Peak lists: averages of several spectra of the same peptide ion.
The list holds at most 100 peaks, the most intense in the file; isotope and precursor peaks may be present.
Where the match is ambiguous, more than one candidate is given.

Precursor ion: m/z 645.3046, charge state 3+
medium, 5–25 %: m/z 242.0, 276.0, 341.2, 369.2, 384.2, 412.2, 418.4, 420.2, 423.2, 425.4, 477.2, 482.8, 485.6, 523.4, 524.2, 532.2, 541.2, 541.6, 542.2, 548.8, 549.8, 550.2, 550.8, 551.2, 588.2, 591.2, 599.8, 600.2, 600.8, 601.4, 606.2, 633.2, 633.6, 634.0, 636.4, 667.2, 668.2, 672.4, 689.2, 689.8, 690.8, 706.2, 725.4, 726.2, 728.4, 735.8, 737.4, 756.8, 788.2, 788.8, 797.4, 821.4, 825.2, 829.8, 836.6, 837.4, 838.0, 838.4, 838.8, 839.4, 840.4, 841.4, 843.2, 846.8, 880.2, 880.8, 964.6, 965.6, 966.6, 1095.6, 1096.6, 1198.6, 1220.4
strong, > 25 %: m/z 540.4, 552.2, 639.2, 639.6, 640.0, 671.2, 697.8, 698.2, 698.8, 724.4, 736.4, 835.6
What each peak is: 341.2 b3, 418.4 b8^2+, 420.2 y7^2+, 423.2 y3, 482.8 b9^2+, 523.4 b5-NH3, 540.4 b5, 550.2 y9^2+, 552.2 y4, 599.8 y10^2+, 606.2 b11^2+, 639.6 prec-H2O^3+, 667.2 y5, 668.2 y5 M+1, 697.8 y12^2+, 724.4 y6, 725.4 y6 M+1, 736.4 b7, 737.4 b7 M+1, 797.4 y14^2+, 835.6 b8, 836.6 b8 M+1, 839.4 y7, 840.4 y7 M+1, 880.8 b16^2+, 964.6 b9, 965.6 b9 M+1, 1095.6 b10, 1198.6 y10
Putative IDs:
* IQVAQPVVEMDGDEM[Oxidation]TR [very high]
Mods: oxidation on M15
Molecular formula: C79H132N22O30S2
Matched intensity: 46%
Order taken from the database: I1-V3, A4-Q5, P6-V7, M15-T16

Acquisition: The sample under study is from Danio rerio. The data were collected using CID fragmentation. Fragment m/z values are accurate only to about 0.5.